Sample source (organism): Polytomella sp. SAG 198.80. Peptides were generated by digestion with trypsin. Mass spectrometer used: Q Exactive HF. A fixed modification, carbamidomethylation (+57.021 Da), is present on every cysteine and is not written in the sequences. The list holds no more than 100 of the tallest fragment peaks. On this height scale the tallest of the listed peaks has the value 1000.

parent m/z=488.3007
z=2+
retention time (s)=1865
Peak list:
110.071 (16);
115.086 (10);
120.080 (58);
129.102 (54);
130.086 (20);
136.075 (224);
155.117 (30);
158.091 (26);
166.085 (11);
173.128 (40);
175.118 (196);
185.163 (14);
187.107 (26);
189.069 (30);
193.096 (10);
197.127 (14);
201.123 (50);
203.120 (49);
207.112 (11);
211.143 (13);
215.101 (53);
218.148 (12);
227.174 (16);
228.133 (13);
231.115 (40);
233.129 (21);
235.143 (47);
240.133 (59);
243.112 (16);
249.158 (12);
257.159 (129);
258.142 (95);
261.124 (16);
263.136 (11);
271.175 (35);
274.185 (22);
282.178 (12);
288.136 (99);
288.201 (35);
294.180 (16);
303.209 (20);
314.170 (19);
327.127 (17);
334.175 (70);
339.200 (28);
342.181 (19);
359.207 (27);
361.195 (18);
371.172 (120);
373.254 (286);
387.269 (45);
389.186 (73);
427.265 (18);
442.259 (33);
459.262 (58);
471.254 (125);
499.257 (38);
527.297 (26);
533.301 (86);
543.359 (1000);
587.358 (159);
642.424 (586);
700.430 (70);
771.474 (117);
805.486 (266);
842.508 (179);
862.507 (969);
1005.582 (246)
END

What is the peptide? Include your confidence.
LGYVGVVLR [99%]

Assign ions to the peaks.
y1+ = 175.118, y2+ = 288.201, y3+ = 387.269, y5+ = 543.359, y6+ = 642.424, y7+ = 805.486, y8+ = 862.507, b3+ = 334.175, y1-NH3+ = 158.091, y2-NH3+ = 271.175, internal YV-CO = 235.143, internal YV = 263.136, Imm-Y = 136.075

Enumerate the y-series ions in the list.
y1, y2, y3, y5, y6, y7 and y8.

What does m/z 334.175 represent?
It is b3+ at m/z 334.175: the first 3 residues (LGY), charge 1+.

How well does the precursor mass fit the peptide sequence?
The m/z should be 488.3029 in theory, so the error is -4.6 ppm.